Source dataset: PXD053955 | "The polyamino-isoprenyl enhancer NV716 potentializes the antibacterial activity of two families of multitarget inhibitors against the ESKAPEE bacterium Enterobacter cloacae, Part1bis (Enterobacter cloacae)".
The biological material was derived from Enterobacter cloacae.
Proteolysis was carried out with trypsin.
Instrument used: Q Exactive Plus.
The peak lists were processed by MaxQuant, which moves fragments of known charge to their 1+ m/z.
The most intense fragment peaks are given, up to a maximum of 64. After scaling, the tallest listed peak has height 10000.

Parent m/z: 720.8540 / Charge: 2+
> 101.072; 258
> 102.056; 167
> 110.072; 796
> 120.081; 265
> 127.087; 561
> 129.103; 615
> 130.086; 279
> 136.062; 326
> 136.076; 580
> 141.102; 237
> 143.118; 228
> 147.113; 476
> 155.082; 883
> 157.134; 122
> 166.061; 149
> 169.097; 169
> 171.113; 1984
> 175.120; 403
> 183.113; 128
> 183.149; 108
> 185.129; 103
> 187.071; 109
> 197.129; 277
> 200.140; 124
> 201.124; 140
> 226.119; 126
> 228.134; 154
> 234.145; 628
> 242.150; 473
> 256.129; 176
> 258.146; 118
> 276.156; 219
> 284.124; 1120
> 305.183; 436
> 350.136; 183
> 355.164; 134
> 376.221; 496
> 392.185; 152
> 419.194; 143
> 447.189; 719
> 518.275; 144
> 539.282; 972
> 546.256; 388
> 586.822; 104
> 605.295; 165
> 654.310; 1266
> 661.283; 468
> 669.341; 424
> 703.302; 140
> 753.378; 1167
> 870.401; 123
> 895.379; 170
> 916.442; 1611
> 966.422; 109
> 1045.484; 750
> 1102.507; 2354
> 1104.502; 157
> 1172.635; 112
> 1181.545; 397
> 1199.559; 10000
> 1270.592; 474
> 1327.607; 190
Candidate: LGAPGEYVDYAASK
Match probability: 99%
Chemical formula: C65H97N15O22 | Matched intensity: 84% | Measured neutral mass: 1439.693 Da
Fragment assignments:
y1 147.113
y2 234.145
y3 305.183
y4 376.221
y5 539.282
y6 654.310
y7 753.378
y8 916.442
y9 1045.484
y10 1102.507
y11 1199.559
y12 1270.592
y13 1327.607
b2 171.113
b3 242.150
y1-H2O 129.103
y1-NH3 130.086
y11-H2O 1181.545
a2 143.118
internal PG-CO 127.087
internal AP-CO 141.102
internal PG 155.082
internal AP 169.097
internal GE 187.071
internal GAP 226.119
internal PGE 284.124
internal GEY 350.136
internal APGE 355.164
internal EYV 392.185
internal PGEY 447.189
internal PGEYV 546.256
internal PGEYVD 661.283
immonium E 102.056
immonium Y 136.076